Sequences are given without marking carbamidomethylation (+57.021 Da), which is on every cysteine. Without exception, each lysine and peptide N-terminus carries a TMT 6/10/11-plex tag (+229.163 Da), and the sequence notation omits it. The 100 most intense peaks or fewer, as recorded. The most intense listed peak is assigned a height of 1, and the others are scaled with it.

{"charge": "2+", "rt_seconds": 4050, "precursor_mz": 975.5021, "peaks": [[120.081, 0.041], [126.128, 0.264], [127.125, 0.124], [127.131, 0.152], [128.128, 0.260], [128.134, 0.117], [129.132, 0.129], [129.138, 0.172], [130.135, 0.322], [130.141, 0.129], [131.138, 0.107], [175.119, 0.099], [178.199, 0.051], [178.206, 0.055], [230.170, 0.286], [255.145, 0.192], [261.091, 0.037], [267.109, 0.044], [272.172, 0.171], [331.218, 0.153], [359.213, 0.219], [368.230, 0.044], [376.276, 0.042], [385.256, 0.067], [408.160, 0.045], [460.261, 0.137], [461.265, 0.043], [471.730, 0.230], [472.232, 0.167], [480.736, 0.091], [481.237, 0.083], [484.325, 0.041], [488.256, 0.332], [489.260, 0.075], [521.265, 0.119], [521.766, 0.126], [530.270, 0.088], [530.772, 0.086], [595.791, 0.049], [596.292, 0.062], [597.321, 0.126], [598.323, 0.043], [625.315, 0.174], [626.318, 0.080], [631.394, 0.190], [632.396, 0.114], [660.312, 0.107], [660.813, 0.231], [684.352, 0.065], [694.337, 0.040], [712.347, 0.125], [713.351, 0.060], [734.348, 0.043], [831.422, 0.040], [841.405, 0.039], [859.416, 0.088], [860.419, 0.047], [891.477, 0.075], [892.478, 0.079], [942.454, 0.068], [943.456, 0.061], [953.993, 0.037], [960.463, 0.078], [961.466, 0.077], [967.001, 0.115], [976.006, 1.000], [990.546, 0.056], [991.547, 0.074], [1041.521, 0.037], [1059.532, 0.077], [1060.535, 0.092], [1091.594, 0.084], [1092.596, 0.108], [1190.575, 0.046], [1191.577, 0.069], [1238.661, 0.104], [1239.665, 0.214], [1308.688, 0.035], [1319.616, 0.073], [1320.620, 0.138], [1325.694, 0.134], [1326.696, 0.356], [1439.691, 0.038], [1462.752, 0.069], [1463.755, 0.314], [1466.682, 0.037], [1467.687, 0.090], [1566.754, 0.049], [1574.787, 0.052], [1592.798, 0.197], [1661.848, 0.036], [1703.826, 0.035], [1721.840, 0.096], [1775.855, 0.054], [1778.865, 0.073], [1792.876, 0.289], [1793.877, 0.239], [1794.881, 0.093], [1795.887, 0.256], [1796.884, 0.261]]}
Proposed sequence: EEHSFTVMEFVLPR (0.99)
Molecular formula: C86[13C]4H137N20[15N]O25S; Mass error: -1.2 ppm; Matched intensity: 57%; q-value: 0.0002; Order not shown by the fragments: none
Peak assignments: 120.081 imm. F, 126.128 reporter, 127.125 reporter, 127.131 reporter, 128.128 reporter, 128.134 reporter, 129.132 reporter, 129.138 reporter, 130.135 reporter, 130.141 reporter, 131.138 reporter, 175.119 y1, 230.170 cleaved tag, 255.145 y2-NH3, 261.091 int(ME), 267.109 int(EH), 272.172 y2, 331.218 a1, 359.213 b1, 368.230 y3-NH3, 385.256 y3, 408.160 int(MEF), 460.261 a2, 461.265 a2 iso1, 484.325 y4, 488.256 b2, 489.260 b2 iso1, 521.265 b7-H2O²⁺, 521.766 b7-H2O²⁺ iso1, 530.270 b7²⁺, 530.772 b7²⁺ iso1, 595.791 b8²⁺, 596.292 b8²⁺ iso1, 597.321 a3, 598.323 a3 iso1, 625.315 b3, 626.318 b3 iso1, 631.394 y5, 632.396 y5 iso1, 660.312 b9²⁺, 684.352 a4, 694.337 b4-H2O, 712.347 b4, 713.351 b4 iso1, 831.422 a5, 841.405 b5-H2O, 859.416 b5, 860.419 b5 iso1, 891.477 y7, 892.478 y7 iso1, 942.454 b6-H2O, 943.456 b6-H2O iso1, 960.463 b6, 961.466 b6 iso1, 990.546 y8, 1041.521 b7-H2O, 1059.532 b7, 1060.535 b7 iso1, 1091.594 y9, 1092.596 y9 iso1, 1190.575 b8, 1238.661 y10, 1319.616 b9, 1325.694 y11, 1462.752 y12, 1466.682 b10

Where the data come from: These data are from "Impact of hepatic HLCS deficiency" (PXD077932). Organism(s): Mus musculus. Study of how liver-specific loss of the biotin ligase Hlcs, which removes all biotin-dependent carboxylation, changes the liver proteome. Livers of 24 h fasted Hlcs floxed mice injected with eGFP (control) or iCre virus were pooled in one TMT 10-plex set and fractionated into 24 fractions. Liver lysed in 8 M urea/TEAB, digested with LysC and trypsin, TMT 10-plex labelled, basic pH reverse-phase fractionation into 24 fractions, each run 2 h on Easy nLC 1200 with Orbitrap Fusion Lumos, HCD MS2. Sample details: run type: fraction series; material: liver; genotype: Hlcs floxed; time: 24 h fasted; tmt mix: eGFP-injected control and iCre-injected Hlcs liver knockout; fraction: 4. Proteins were digested with trypsin. For these measurements the instrument was Orbitrap Fusion Lumos and fragmentation was done by HCD.